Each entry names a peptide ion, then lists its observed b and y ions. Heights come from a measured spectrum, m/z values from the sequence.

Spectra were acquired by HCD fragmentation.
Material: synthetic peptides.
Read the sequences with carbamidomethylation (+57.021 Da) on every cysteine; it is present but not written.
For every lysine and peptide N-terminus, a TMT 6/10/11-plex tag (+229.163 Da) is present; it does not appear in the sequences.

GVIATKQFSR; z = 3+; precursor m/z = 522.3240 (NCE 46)
"175.119","100" (y(1))
"262.151","14" (y(2))
"287.192","42" (b(1))
"386.260","90" (b(2))
"409.219","12" (y(3))
"499.344","56" (b(3))
"514.847","30" (b(6)^2)
"533.814","6" (y(7)^2)
"537.278","10" (y(4))
"570.381","38" (b(4))
"578.876","14" (b(7)^2)
"590.356","6" (y(8)^2)
"671.429","12" (b(5))
"695.927","8" (b(9)^2)
"995.584","7" (y(6))
"1066.621","10" (y(7))
"1179.705","13" (y(8))

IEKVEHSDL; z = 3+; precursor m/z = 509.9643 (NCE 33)
"132.102","4" (y(1))
"247.129","6" (y(2))
"334.161","3" (y(3))
"343.254","1" (b(1))
"415.281","7" (b(3)^2)
"464.815","16" (b(4)^2)
"471.220","4" (y(4))
"529.337","100" (b(5)^2)
"597.866","34" (b(6)^2)
"641.382","4" (b(7)^2)
"698.895","7" (b(8)^2)

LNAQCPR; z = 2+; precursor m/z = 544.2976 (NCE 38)
"175.119","71" (y(1))
"272.172","47" (y(2))
"343.254","47" (b(1))
"432.202","16" (y(3))
"457.297","37" (b(2))
"528.334","43" (b(3))
"631.298","30" (y(5))
"656.393","100" (b(4))
"745.341","100" (y(6))
"816.424","64" (b(5))

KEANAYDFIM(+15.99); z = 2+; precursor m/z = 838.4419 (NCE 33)
"166.053","13" (y(1))
"279.137","9" (y(2))
"486.798","8" (b(5)^2)
"568.329","7" (b(6)^2)
"587.428","2" (b(1))
"625.843","100" (b(7)^2)
"699.377","33" (b(8)^2)
"716.471","2" (b(2))
"755.919","8" (b(9)^2)
"787.508","1" (b(3))
"901.551","2" (b(4))
"972.588","3" (b(5))
"1135.651","2" (b(6))
"1250.678","6" (b(7))
"1397.747","2" (b(8))

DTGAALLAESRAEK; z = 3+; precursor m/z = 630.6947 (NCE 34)
"345.197","17" (b(1))
"366.732","2" (y(4)^2)
"376.276","18" (y(1))
"410.248","100" (y(5)^2)
"446.245","6" (b(2))
"503.266","3" (b(3))
"505.318","11" (y(2))
"510.288","3" (y(7)^2)
"566.830","4" (y(8)^2)
"574.303","9" (b(4))
"576.355","24" (y(3))
"623.372","4" (y(9)^2)
"645.341","30" (b(5))
"657.864","14" (b(11)^2)
"658.890","6" (y(10)^2)
"693.383","1" (b(12)^2)
"694.409","3" (y(11)^2)
"722.920","11" (y(12)^2)
"757.904","7" (b(13)^2)
"758.425","34" (b(6))
"773.444","24" (y(13)^2)
"819.489","2" (y(5))
"871.509","8" (b(7))
"942.546","6" (b(8))
"1071.588","9" (b(9))

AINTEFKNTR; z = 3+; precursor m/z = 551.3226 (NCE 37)
"175.119","100" (y(1))
"276.167","9" (y(2))
"301.207","50" (b(1))
"390.210","9" (y(3))
"414.291","29" (b(2))
"447.772","56" (y(5)^2)
"512.293","6" (y(6)^2)
"528.334","50" (b(3))
"562.817","15" (y(7)^2)
"619.838","26" (y(8)^2)
"629.382","38" (b(4))
"631.879","38" (b(7)^2)
"676.380","56" (y(9)^2)
"688.901","41" (b(8)^2)
"739.424","65" (b(9)^2)
"758.425","53" (b(5))
"894.536","15" (y(5))
"905.493","12" (b(6))
"1023.578","9" (y(6))
"1124.626","9" (y(7))
"1238.669","21" (y(8))

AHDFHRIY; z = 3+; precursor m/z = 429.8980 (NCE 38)
"182.081","8" (y(1))
"219.637","100" (b(2)^2)
"277.150","64" (b(3)^2)
"294.666","47" (y(4)^2)
"295.165","19" (y(2))
"301.207","85" (b(1))
"368.200","14" (y(5)^2)
"419.214","5" (b(5)^2)
"438.266","45" (b(2))
"451.266","42" (y(3))
"497.264","7" (b(6)^2)
"553.293","83" (b(3))
"588.325","81" (y(4))
"700.362","17" (b(4))
"735.394","31" (y(5))
"837.421","4" (b(5))
"850.421","20" (y(6))

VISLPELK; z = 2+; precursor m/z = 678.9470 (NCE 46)
"329.239","100" (b(1))
"376.276","40" (y(1))
"442.323","51" (b(2))
"489.360","30" (y(2))
"529.355","70" (b(3))
"618.402","7" (y(3))
"642.439","12" (b(4))
"715.455","43" (y(4))
"828.539","4" (y(5))
"868.534","3" (b(6))
"915.571","3" (y(6))
"1028.655","2" (y(7))

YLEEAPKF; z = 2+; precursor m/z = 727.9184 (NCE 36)
"393.234","61" (b(1))
"506.318","34" (b(2))
"523.344","9" (y(2))
"620.397","100" (y(3))
"635.360","48" (b(3))
"645.379","7" (b(7)^2)
"691.434","33" (y(4))
"764.403","66" (b(4))
"820.477","14" (y(5))
"835.440","47" (b(5))
"932.493","8" (b(6))
"949.519","14" (y(6))
"1062.603","11" (y(7))

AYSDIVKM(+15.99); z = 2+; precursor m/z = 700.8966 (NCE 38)
"301.207","54" (b(1))
"464.271","27" (b(2))
"523.311","13" (y(2))
"551.303","13" (b(3))
"618.374","53" (b(7)^2)
"622.380","5" (y(3))
"666.330","100" (b(4))
"735.464","7" (y(4))
"779.414","44" (b(5))
"850.491","33" (y(5))
"878.482","37" (b(6))
"937.523","3" (y(6))
"1100.586","4" (y(7))

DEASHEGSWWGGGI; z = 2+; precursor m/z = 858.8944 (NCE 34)
"132.102","7" (y(1))
"189.123","8" (y(2))
"246.145","3" (y(3))
"303.166","7" (y(4))
"345.197","23" (b(1))
"474.240","22" (b(2))
"478.220","85" (b(7)^2)
"489.246","14" (y(5))
"521.736","100" (b(8)^2)
"545.277","23" (b(3))
"614.775","26" (b(9)^2)
"632.309","53" (b(4))
"707.815","12" (b(10)^2)
"736.326","5" (b(11)^2)
"764.836","8" (b(12)^2)
"769.368","42" (b(5))
"793.347","7" (b(13)^2)
"898.410","34" (b(6))
"955.432","21" (b(7))
"1042.464","16" (b(8))
"1228.543","8" (b(9))

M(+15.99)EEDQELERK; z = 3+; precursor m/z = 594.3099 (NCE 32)
"266.692","15" (y(2)^2)
"331.213","1" (y(3)^2)
"376.276","9" (y(1))
"377.206","2" (b(1))
"387.755","20" (y(4)^2)
"452.277","1" (y(5)^2)
"506.248","3" (b(2))
"516.306","100" (y(6)^2)
"573.819","11" (y(7)^2)
"635.291","4" (b(3))
"638.341","8" (y(8)^2)
"702.862","13" (y(9)^2)
"750.318","19" (b(4))
"878.376","3" (b(5))
"1007.419","7" (b(6))
"1249.546","2" (b(8))

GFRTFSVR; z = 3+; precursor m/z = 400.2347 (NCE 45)
"175.119","100" (y(1))
"274.187","15" (y(2))
"287.192","62" (b(1))
"295.684","18" (b(3)^2)
"346.208","6" (b(4)^2)
"361.219","35" (y(3))
"419.742","3" (b(5)^2)
"434.260","27" (b(2))
"456.756","1" (y(7)^2)
"463.258","2" (b(6)^2)
"508.288","27" (y(4))
"609.336","24" (y(5))
"838.477","1" (b(5))